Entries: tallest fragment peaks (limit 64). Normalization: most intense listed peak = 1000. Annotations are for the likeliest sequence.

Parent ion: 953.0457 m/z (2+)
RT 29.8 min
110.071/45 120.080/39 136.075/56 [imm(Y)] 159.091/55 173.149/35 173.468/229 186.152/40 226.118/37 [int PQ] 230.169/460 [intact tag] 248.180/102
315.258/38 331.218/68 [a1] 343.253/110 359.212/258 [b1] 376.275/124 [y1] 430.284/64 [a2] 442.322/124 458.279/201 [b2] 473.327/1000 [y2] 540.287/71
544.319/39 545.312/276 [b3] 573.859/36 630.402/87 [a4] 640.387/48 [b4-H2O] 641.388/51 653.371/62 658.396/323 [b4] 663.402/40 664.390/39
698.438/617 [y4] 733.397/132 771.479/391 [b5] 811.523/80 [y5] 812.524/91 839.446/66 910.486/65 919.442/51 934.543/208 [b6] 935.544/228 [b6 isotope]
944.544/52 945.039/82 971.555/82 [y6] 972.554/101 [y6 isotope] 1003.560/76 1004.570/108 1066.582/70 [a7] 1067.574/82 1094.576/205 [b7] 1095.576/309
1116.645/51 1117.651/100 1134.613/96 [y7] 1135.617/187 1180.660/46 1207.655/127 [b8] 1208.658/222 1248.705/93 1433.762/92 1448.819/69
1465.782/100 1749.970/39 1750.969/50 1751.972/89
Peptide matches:
1) (tmt)-EVSLLYC(cam)LPQPK(tmt) (prob. 99%)
Modified residues: a TMT 6/10/11-plex tag on the N-terminus, carbamidomethylation on C7 and a TMT 6/10/11-plex tag on K12
Formula: C82[13C]8H147N17[15N]2O23S
Calculated mass: 1904.0847 Da
Precursor error: -4.1 ppm
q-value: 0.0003
From protein: NAD-specific glutamate dehydrogenase (CTHT_0027020, G0S6V6)
Species: Chaetomium thermophilum

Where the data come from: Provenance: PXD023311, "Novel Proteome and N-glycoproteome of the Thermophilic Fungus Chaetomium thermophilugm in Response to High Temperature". Taxonomy: Thermochaetoides thermophila. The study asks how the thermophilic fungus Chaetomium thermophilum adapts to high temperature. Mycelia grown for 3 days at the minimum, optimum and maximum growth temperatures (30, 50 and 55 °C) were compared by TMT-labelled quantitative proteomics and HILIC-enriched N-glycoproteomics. The peptides come from proteins digested with trypsin. Setup: Q Exactive Plus, HCD.